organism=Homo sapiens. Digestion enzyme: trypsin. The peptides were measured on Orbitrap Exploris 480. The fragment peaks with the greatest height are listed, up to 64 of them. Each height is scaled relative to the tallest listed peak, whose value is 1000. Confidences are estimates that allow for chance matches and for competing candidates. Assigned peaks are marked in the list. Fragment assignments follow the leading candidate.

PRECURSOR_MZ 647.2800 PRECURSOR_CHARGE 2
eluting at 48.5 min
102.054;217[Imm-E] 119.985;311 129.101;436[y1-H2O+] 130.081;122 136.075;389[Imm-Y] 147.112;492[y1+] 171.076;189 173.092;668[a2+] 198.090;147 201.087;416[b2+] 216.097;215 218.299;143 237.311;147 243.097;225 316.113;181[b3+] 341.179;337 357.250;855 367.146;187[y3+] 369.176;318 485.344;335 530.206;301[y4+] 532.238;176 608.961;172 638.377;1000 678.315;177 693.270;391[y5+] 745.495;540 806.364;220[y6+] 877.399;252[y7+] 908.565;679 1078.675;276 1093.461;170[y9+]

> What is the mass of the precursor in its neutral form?
Mass (neutral) 1292.545 Da, computed as (m/z − 1.00728) × 2.

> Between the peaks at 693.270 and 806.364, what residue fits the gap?
The spacing comes out at 113.094. That corresponds to leucine or isoleucine (L/I), residue mass 113.084.

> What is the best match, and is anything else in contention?
AEDTALYYC(mmts)AK [very high, 99%]